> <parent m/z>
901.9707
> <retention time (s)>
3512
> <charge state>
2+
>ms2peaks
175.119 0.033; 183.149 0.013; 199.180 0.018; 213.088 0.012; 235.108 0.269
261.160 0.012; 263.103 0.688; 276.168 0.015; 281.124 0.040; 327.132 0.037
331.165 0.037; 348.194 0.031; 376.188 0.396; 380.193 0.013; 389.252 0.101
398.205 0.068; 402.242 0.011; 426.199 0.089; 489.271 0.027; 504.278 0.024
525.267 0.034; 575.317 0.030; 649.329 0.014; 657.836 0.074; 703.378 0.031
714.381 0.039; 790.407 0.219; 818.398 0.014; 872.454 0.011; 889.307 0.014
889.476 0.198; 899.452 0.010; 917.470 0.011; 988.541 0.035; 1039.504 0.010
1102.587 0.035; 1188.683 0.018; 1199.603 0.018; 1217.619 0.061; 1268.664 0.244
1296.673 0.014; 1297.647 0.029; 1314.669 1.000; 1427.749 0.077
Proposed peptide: DFLLPS(+27.99)NVVSQADLTR (90%)
Precursor error: +3.2 ppm
Backbone bonds with an ion: 14 of 15
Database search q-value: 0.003
Order taken from the database: D1-F2
Explained peaks: 1314.669 y12 | 263.103 b2 | 376.188 b3 | 235.108 a2 | 790.407 y7 | 889.476 y8 | 389.252 y3 | 426.199 PS(+27.99)NV internal | 1427.749 y13 | 657.836 y12^2 | 1217.619 y11 | 714.381 y13^2 | 327.132 PS(+27.99)N internal | 1102.587 y10 | 988.541 y9 | 525.267 PS(+27.99)NVV internal | 175.119 y1 | 703.378 y6 | 348.194 a3 | 575.317 y5 | 1297.647 y12-NH3 | 489.271 b4 | 504.278 y4 | 1199.603 y11-H2O | 276.168 y2 | 649.329 y12-NH3^2 | 213.088 PS(+27.99) internal | 261.160 FL internal | 872.454 y8-NH3

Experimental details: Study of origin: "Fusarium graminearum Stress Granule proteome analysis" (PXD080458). The origin of the sample is Fusarium graminearum. Sample details: extract: stress granule-enriched fraction. Cleavage enzyme: trypsin. Instrument = Q Exactive.